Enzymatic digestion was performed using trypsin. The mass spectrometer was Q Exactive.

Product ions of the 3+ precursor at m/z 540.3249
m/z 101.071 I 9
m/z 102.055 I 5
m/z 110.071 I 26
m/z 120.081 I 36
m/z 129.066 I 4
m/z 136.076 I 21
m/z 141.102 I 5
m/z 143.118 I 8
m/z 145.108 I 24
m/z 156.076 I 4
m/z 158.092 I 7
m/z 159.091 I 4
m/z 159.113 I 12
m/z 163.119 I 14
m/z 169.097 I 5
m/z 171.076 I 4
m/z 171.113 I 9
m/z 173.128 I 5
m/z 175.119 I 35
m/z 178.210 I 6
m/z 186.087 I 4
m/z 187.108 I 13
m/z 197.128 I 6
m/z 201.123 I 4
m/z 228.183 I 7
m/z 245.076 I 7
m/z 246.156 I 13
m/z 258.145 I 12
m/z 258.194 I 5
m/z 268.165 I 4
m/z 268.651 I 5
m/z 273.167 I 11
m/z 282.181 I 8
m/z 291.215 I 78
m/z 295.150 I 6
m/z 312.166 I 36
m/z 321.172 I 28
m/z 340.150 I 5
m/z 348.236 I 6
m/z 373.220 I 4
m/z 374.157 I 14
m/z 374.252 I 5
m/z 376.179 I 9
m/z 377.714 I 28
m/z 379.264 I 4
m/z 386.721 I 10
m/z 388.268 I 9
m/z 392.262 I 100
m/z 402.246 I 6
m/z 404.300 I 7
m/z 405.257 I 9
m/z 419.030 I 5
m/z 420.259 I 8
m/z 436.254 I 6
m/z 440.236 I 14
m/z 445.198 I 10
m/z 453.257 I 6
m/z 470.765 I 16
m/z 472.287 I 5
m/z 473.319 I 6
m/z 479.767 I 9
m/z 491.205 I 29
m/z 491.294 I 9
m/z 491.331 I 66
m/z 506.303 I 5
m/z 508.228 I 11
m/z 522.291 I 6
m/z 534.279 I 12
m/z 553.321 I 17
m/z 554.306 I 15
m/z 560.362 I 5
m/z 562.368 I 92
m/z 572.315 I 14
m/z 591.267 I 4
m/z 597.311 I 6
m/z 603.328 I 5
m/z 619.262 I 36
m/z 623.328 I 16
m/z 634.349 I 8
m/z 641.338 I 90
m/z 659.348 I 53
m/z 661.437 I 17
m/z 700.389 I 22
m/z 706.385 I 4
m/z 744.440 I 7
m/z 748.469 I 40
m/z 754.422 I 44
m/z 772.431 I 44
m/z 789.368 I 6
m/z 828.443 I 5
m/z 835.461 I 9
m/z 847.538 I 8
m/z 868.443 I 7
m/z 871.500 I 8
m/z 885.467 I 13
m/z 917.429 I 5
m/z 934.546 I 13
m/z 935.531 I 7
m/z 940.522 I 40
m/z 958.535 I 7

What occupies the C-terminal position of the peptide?
Lysine, K.

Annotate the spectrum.
y1: 291.215
y2: 392.262
y3: 491.331
y4: 562.368
y5: 661.437
y6: 748.469
y7: 847.538
b2: 273.167
b5: 572.315
b6: 659.348
b7: 772.431
b8: 871.500
b9: 958.535
y2-H2O: 374.252
y3-H2O: 473.319
b4-H2O: 453.257
b5-H2O: 554.306
b6-H2O: 641.338
b7-H2O: 754.422
b9-H2O: 940.522
a7: 744.440
AP-CO internal: 141.102
VA-CO internal: 143.118
VS-CO internal: 159.113
AP internal: 169.097
VA internal: 171.113
SL-CO internal: 173.128
VS internal: 187.108
SL internal: 201.123
SVA internal: 258.145
tag ion: 145.108

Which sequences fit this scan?
[iTRAQ4plex]-GAPTTSLVSVAVTK[iTRAQ4plex]
Match confidence: secure